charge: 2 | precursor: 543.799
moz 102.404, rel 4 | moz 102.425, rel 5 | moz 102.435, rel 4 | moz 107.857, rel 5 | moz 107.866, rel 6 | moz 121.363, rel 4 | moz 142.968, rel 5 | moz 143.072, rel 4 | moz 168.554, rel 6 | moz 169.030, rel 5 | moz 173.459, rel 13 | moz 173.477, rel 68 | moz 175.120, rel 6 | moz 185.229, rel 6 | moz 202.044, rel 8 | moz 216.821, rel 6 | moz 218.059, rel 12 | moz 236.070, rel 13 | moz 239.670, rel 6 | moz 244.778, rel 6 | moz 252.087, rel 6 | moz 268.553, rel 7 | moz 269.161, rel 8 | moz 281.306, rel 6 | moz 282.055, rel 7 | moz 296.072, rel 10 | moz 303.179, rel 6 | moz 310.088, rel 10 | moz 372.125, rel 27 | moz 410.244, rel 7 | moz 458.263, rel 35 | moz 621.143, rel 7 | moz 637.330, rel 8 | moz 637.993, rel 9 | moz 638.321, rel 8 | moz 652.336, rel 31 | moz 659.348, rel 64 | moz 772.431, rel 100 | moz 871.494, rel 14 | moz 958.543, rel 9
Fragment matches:
175.120: y1
303.179: y2
410.244: b5-18
659.348: y5
772.431: y6
871.494: y7
958.543: y8
Likeliest peptide: AGSVLDQIQR [99%]
Share of listed intensity explained: 36%
Bonds covered: 6 of 9
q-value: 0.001
Protein match: GDP-mannose transporter (vrg4, B6JVD2)
Organism: Schizosaccharomyces japonicus
Measured neutral mass: 1085.583 Da

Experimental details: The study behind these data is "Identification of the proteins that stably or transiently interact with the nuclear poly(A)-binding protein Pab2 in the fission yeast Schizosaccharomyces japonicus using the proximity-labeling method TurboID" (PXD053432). The sample derives from Schizosaccharomyces japonicus. Sample conditions: material: vegetative cells; genotype: parental strain (untagged); treatment: no bait (parental control); extract: streptavidin enrichment of biotinylated proteins. The proteins were cleaved with trypsin. These are HCD spectra acquired on Orbitrap Fusion.